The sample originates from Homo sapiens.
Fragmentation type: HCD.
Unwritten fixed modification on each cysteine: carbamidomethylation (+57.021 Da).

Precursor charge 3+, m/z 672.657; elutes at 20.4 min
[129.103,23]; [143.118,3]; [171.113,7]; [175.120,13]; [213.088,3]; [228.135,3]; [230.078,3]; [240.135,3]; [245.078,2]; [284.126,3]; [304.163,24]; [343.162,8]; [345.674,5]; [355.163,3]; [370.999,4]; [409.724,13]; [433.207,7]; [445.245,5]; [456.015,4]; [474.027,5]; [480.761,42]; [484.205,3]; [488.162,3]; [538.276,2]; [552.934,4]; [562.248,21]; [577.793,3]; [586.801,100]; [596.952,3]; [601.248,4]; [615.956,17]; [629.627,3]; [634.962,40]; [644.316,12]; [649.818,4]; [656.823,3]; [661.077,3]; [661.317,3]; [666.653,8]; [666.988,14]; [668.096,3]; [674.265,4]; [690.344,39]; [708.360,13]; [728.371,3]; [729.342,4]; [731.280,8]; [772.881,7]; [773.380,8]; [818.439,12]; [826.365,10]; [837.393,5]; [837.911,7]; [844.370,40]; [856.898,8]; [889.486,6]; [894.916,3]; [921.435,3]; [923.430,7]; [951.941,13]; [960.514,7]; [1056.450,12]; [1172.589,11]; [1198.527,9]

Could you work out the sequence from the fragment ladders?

Charge 3+ and m/z 672.657 put the neutral mass of the precursor at 2014.949 Da.

The y ladder begins at 19.018 (water plus a proton) and is read from the C-terminus:
y1 175.120: +156.102 = R
y2 304.163: +129.043 = E
y3 433.207: +129.044 = E
y4 562.248: +129.041 = E
y5 690.344: +128.096 = K
y6 818.439: +128.095 = K
y8 960.514: +142.075 = a mass that would fit A + A
y10 1172.589: +212.075 = a gap (could be D + P, in either order)
Taking the last y ion from MH+ leaves 843.37 = a stretch that the mass alone does not identify

b-ion series, N-terminus onward, starting at 1.007 (a proton):
b2 171.113: +170.106 = a gap (could be A + V, or G + L/I, in either order)
b3 228.135: +57.022 = G
b4 343.162: +115.027 = D
b6 601.248: +258.086 = a mass that would fit E + E
b7 729.342: +128.094 = K
b8 844.370: +115.028 = D
b10 1056.450: +212.080 = a gap (could be D + P, in either order)
b12 1198.527: +142.077 = a mass that would fit A + A

Result: {170.106}GD{258.086}KD{212.080}{142.077}KKEEER, incomplete where a mass is shown.

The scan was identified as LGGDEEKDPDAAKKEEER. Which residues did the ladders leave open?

170.106 = LG (calculated 170.106)
258.086 = EE (calculated 258.085)
212.080 = PD (calculated 212.080)
142.077 = AA (calculated 142.074)
The whole peptide comes to 2014.944 Da, against 2014.949 measured.

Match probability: 0.99
Assignments: a2 143.118, b2 171.113, y1 175.120, DP internal 213.088, b3 228.135, GGD internal 230.078, DE internal 245.078, PDA internal 284.126, y2 304.163, b4 343.162, y5(2+) 345.674, PDAA internal 355.163, y6(2+) 409.724, y3 433.207, y7(2+) 445.245, y8(2+) 480.761, y9(2+) 538.276, y4 562.248, y10-H2O(2+) 577.793, y10(2+) 586.801, y15(3+) 596.952, b6 601.248, y16(3+) 615.956, y17(3+) 634.962, y11(2+) 644.316, prec-H2O(3+) 666.653, prec-NH3(3+) 666.988, y5 690.344, y12(2+) 708.360, b7 729.342, y13(2+) 772.881, y13(2+) isotope 773.380, y6 818.439, b8-H2O 826.365, b8 844.370, b16(2+) 856.898, y15(2+) 894.916, b17(2+) 921.435, y16(2+) 923.430, y17(2+) 951.941, y8 960.514, b10 1056.450, y10 1172.589, b12 1198.527